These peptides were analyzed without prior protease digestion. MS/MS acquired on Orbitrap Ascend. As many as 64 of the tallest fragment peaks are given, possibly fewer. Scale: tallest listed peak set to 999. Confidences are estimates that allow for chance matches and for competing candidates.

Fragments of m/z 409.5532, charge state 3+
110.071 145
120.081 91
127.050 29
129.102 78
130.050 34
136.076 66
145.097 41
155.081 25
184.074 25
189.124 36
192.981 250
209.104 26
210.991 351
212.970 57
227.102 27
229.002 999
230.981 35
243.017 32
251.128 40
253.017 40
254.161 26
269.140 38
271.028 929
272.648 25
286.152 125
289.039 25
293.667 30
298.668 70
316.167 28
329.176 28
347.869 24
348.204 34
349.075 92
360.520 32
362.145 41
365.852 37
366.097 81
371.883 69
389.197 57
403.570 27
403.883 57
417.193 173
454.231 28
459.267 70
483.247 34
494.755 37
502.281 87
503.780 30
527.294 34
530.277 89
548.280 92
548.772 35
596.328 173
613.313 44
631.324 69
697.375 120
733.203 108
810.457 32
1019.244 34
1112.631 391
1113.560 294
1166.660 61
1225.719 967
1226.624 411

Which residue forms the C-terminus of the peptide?
Leucine or isoleucine (L/I)

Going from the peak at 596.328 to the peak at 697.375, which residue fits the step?
Delta = 101.047; match: threonine (T) (residue mass 101.048).

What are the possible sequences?
  REMLTHRNGL [almost certain]

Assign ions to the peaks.
110.071 imm. H, 189.124 y2, 286.152 b2, 298.668 y5++, 316.167 b5++, 389.197 a3, 417.193 b3, 454.231 b7-NH3++, 459.267 y4, 502.281 a4, 530.277 b4, 548.280 b9++, 596.328 y5, 613.313 b5-H2O, 631.324 b5, 697.375 y6, 810.457 y7

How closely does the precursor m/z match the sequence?
Since the calculated m/z is 409.5523, the error works out to +2.3 ppm.

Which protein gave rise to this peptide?
Hypoxia-inducible factor 1-alpha (HIF1A, Q16665), residues 145 to 154.